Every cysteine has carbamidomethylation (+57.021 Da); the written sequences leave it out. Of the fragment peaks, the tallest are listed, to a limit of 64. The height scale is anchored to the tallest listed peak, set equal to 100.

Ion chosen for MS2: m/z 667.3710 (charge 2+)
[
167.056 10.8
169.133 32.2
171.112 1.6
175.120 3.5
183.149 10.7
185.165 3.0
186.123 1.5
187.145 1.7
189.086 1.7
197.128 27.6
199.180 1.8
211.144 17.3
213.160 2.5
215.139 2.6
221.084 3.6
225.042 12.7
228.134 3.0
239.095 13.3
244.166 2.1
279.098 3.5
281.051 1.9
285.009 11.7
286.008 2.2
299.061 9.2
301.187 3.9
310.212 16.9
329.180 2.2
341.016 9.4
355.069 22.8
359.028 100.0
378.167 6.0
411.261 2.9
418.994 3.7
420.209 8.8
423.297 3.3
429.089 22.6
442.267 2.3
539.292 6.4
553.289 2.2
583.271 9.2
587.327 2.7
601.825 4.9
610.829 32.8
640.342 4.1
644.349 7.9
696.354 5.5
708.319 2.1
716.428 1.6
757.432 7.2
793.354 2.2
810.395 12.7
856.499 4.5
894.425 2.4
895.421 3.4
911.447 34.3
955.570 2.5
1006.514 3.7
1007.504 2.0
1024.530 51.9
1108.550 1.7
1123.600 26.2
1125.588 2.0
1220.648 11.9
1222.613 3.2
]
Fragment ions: 1024.530 -> y9; 911.447 -> y8; 610.829 -> y11++; 169.133 -> internal-PV-CO; 197.128 -> internal-PV; 1123.600 -> y10; 211.144 -> b2; 310.212 -> b3; 810.395 -> y7; 1220.648 -> y11; 183.149 -> a2; 583.271 -> y5; 420.209 -> y4; 696.354 -> y6; 601.825 -> y11-H2O++; 1006.514 -> y9-H2O; 423.297 -> b4; 185.165 -> internal-VL-CO; 228.134 -> internal-NL; 411.261 -> internal-PVLT; 215.139 -> internal-LT; 213.160 -> internal-VL; 894.425 -> y8-NH3; 442.267 -> internal-LTNL; 329.180 -> internal-LTN; 1007.504 -> y9-NH3; 187.145 -> internal-LT-CO
Best match: IPVLTNLYGSEK
Confidence: 0.99
Mods: none; Formula: C61H100N14O19; Monoisotopic mass: 1332.7289 Da; Precursor error: -1.1 ppm; Matched intensity: 53%; Cleavages seen: 8 of 11; Protein: Uncharacterized protein aq_1612 (aq_1612, O67542); Species: Aquifex aeolicus; Residues whose order the peaks leave open: G9-K12

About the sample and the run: The sample was obtained from Aquifex aeolicus. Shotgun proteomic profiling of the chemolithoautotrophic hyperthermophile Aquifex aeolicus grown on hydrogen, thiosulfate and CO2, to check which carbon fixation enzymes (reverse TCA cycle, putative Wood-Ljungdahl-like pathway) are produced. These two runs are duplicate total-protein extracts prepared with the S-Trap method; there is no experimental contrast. Sample details: strain: VF5; material: cells; medium: SME mineral medium with thiosulfate under H2/CO2; time: late exponential phase; extract: total protein extract (5% SDS), S-Trap digestion. Enzymatic digestion was performed using trypsin. Instrument: Q Exactive (fragmentation by HCD).